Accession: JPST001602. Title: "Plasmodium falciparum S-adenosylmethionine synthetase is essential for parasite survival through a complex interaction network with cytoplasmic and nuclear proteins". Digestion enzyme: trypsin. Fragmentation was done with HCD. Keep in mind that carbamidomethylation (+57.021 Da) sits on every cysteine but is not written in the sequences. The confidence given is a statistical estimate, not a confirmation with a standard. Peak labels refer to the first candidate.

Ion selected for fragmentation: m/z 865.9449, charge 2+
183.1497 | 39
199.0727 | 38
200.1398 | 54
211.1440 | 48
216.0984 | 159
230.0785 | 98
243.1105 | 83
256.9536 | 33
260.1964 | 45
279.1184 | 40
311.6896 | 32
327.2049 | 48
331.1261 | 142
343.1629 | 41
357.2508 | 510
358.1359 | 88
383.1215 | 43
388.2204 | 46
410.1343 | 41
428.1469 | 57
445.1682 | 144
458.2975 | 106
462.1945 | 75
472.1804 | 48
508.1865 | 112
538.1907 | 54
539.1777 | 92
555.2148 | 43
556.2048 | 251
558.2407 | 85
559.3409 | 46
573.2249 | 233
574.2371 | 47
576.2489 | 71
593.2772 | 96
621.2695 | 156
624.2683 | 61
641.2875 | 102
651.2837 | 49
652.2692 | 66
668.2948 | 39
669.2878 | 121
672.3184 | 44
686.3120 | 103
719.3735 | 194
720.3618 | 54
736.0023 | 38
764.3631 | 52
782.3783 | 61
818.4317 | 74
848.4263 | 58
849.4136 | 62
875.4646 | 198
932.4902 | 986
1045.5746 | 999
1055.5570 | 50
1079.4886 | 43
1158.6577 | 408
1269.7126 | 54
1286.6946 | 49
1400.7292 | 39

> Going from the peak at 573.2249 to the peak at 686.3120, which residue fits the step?
The two peaks differ by 113.0871; this matches leucine or isoleucine (L/I), residue mass 113.0841.

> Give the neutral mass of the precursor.
M = (m/z − 1.00728) × 2 = 1729.875 Da.

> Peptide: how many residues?
It has 16 residues.

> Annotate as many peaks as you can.
y2 = 260.20; y3 = 357.25; y4 = 458.30; y5 = 559.34; y6 = 719.37; y7 = 818.43; y8 = 875.46; y9 = 932.49; y10 = 1045.57; y11 = 1158.66; y12 = 1286.69; b2 = 216.10; b3 = 331.13; b4 = 445.17; b5 = 573.22; b6 = 686.31; b2-NH3 = 199.07; b4-NH3 = 428.15; b5-H2O = 555.21; b5-NH3 = 556.20; b6-H2O = 668.29; b6-NH3 = 669.29; b7-NH3 = 782.38; int(PL-CO) = 183.15; int(PL) = 211.14; int(ND) = 230.08; int(NQ) = 243.11; int(LGGV) = 327.20; int(DNQ) = 358.14; int(NDNQ) = 472.18

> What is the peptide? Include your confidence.
TNDNQILGGVCTTPLK
Estimated confidence: almost certain
Other contenders: none found

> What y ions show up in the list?
y2, y3, y4, y5, y6, y7, y8, y9, y10, y11 and y12.

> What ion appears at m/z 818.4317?
Ion: y7. m/z: 818.4317. Corresponds to the last 7 residues (VCTTPLK), charge 1+.